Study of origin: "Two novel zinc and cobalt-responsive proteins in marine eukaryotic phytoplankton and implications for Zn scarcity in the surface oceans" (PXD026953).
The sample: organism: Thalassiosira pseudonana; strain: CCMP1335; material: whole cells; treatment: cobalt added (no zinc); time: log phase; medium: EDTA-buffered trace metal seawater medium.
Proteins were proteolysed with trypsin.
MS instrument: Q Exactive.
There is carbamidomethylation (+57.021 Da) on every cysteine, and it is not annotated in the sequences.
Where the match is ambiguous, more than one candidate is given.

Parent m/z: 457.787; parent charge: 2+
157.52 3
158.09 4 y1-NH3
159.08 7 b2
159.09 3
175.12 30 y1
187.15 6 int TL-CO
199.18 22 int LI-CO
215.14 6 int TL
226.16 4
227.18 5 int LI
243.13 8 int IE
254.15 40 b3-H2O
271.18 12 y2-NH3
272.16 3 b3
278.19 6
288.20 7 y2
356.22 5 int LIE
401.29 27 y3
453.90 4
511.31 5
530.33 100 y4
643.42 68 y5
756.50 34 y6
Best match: GTLIELLR (confidence 99%)
PTMs: none | Chemical formula: C41H75N11O12 | Calculated mass: 913.5597 Da | Share of listed intensity explained: 94% | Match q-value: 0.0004 | Protein: guanylate kinase (THAPSDRAFT_3448, B8BXT9) | Order not shown by the fragments: G1-T2